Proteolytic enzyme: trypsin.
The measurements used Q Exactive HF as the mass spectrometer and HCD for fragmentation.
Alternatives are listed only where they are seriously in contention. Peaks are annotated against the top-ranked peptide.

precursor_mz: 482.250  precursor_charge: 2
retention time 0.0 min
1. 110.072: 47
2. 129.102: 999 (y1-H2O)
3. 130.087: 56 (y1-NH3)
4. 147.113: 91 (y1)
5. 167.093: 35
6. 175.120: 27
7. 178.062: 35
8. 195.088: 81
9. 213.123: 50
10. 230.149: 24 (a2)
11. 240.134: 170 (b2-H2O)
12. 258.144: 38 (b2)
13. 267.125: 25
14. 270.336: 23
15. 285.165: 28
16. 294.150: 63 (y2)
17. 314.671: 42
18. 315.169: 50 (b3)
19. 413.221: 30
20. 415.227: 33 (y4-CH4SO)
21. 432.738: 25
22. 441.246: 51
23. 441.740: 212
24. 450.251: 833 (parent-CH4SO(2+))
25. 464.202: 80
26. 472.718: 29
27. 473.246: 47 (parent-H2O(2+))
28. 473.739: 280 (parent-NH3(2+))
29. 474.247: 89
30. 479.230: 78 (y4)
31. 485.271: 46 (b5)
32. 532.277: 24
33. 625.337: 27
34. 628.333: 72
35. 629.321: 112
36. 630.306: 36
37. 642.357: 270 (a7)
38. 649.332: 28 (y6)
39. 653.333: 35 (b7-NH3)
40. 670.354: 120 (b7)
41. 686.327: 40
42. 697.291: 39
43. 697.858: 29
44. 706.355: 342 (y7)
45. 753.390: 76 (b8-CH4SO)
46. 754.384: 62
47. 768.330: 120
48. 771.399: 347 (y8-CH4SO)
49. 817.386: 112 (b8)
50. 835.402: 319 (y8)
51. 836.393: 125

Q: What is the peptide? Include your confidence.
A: KEGGLGQM[Oxidation]K (confident, 99%)

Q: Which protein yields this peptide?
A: Pyruvate dehydrogenase E1 component subunit alpha (F2P81_008801, A0A6A4SXK4), residues 590 to 598 (not unique: other genes encoding it, 2).

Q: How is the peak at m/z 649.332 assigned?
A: m/z 649.332, ion y6, the last 6 residues (GLGQMK), charge 1+.

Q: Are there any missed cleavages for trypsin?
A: 1 missed: after K1.

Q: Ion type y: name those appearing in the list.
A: y1, y2, y4, y6, y7 and y8.